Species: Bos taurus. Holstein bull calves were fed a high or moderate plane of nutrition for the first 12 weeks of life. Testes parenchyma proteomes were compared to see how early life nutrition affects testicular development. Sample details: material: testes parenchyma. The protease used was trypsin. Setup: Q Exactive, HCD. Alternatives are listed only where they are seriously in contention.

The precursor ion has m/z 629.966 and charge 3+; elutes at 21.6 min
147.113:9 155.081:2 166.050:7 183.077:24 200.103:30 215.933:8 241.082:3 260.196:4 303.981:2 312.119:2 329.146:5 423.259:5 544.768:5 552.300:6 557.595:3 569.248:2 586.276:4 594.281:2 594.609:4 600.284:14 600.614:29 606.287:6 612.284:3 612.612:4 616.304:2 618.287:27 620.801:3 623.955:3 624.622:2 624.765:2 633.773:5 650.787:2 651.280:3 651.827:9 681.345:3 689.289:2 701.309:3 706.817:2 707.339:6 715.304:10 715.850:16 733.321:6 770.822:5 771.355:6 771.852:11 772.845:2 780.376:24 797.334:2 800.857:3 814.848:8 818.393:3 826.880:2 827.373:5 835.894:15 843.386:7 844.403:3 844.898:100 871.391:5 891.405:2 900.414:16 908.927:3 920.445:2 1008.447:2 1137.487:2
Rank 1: AQEEQAQREHEEYLK (prob. 99%)
Molecular formula: C79H122N24O30; Theoretical neutral mass: 1886.8759 Da; Intensity explained: 59%; Measured neutral mass: 1886.876 Da; Stretches of unproven order: Q7-H10
Peak identities:
147.113: y1
183.077: b2-NH3
200.103: b2
260.196: y2
312.119: b3-NH3
329.146: b3
423.259: y3
552.300: y4
606.287: y14^3+
616.304: y9^2+
623.955: precursor-H2O^3+
651.827: y10^2+
681.345: y5
707.339: y11-NH3^2+
715.850: y11^2+
733.321: b12^2+
780.376: y12^2+
814.848: b13^2+
835.894: y13-H2O^2+
844.898: y13^2+
871.391: b14^2+
900.414: y14-NH3^2+
908.927: y14^2+